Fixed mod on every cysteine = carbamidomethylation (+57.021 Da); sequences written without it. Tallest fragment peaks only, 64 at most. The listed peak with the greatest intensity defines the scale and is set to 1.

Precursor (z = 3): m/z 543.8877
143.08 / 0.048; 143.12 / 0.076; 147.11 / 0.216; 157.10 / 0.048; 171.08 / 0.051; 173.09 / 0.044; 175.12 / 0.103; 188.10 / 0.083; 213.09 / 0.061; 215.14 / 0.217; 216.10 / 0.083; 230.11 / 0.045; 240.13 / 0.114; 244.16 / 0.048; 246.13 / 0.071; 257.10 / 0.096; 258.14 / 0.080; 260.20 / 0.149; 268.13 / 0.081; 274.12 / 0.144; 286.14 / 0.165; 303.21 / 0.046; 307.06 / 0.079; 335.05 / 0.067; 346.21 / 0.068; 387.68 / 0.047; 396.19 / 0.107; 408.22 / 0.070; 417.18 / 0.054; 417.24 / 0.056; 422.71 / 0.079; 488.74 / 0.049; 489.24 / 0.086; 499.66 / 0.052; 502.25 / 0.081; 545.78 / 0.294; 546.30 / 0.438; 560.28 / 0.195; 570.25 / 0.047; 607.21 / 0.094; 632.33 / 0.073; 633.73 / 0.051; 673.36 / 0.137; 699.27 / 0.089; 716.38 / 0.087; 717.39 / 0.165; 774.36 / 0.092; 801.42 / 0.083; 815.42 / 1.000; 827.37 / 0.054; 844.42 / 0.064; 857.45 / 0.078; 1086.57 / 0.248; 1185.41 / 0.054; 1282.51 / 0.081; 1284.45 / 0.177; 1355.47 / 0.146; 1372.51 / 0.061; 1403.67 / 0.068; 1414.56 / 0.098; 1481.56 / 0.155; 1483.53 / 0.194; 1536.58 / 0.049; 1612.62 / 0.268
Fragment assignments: 147.11 y1, 1483.53 b14, 1284.45 b12, 1355.47 b13, 1414.56 y13, 699.27 y13-17^2, 188.10 a2, 216.10 b2, 258.14 y2-17, 422.71 y8^2, 632.33 y6, 346.21 y3, 844.42 y8, 417.24 y4
Candidate sequences: {"NTDQASMPDNTAAQK plus a calcium ion in place of two protons (+37.947 Da), site not determined": "90%"}
Observed mass: 1628.641 Da

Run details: organism=Homo sapiens. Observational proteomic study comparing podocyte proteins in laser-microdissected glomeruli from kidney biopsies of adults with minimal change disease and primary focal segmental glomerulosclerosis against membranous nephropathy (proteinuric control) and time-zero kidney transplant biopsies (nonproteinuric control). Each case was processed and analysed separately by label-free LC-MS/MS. The sample: material: kidney glomeruli (laser-microdissected, FFPE biopsy); clinical group: membranous nephropathy. Proteins were digested with trypsin. Mass spectrometer used: Q Exactive.